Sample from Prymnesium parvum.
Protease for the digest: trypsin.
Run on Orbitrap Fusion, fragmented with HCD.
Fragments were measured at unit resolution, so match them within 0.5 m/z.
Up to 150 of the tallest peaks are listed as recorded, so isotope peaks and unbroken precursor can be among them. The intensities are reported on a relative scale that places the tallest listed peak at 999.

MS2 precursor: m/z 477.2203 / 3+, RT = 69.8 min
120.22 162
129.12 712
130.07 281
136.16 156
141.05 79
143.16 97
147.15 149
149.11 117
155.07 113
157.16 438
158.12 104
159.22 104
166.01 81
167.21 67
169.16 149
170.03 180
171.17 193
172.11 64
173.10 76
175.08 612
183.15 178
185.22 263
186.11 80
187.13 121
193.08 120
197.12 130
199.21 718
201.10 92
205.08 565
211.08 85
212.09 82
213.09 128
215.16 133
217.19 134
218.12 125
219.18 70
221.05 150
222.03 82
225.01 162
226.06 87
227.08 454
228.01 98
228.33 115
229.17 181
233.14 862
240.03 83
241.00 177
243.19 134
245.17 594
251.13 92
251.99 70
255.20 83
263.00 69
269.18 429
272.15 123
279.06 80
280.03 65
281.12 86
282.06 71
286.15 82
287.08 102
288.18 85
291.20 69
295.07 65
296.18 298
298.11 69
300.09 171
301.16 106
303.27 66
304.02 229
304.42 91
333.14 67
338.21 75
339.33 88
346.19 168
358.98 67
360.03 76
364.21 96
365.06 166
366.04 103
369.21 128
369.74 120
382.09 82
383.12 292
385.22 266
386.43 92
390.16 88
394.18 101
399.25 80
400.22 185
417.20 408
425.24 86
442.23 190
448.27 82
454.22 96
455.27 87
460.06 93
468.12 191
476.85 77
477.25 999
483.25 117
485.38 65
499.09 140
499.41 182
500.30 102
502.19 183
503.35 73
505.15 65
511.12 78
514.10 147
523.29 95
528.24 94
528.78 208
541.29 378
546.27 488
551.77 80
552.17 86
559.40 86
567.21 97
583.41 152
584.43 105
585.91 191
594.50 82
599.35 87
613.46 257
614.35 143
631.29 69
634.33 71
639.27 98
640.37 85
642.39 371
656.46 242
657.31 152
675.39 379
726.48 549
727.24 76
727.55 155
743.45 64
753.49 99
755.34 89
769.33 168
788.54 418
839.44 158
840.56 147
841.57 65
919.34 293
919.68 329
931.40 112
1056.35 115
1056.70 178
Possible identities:
* GANMHMLEEIER, probability 99%
Calculated monoisotopic mass: 1428.6490 Da
Matched intensity: 20%
Protein: T-complex protein 1 subunit alpha (AB1Y20_007329, A0AB34IV01)
Protein's organism: Prymnesium parvum
Stretches of unproven order: G1-A2, I10-E11
Identified fragments:
129.12	b2
175.08	y1
546.27	y4
157.16	y1-H2O
788.54	y6
417.20	y3
675.39	y5
642.39	b6
919.68	y7
528.78	y8++
1056.70	y8
243.19	b3
215.16	a3
755.34	b7
594.50	y9++
511.12	b5